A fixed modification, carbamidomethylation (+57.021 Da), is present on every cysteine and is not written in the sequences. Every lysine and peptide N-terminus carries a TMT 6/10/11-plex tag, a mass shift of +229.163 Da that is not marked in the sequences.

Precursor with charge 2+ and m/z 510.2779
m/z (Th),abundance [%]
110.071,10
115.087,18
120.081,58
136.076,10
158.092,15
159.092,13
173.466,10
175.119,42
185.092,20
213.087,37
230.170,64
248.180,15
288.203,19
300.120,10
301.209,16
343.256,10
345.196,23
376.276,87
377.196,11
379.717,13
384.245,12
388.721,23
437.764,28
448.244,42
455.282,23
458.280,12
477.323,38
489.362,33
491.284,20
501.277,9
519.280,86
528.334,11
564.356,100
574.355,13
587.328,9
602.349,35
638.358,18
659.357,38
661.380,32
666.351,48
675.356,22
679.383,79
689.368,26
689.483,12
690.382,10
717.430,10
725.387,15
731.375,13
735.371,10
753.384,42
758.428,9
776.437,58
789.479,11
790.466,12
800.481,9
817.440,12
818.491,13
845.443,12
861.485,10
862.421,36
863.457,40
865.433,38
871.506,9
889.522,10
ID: DLSGGWR (fair, 80%); alternatively anything else (speculative, 20%)
Precursor neutral mass: 1018.541 Da
Annotated peaks:
m/z 158.092: y1-NH3
m/z 159.092: immonium W
m/z 175.119: y1
m/z 230.170: intact tag
m/z 345.196: b1
m/z 458.280: b2
m/z 501.277: parent-H2O(2+)
m/z 659.357: b5
m/z 675.356: y6
m/z 817.440: a6
m/z 845.443: b6

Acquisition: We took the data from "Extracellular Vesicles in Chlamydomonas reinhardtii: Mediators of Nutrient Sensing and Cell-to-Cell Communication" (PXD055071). The sample was sourced from Chlamydomonas reinhardtii. Experimental condition: material: extracellular vesicles from culture medium. Proteolytic enzyme: trypsin. Which instrument and fragmentation? Orbitrap Fusion and HCD.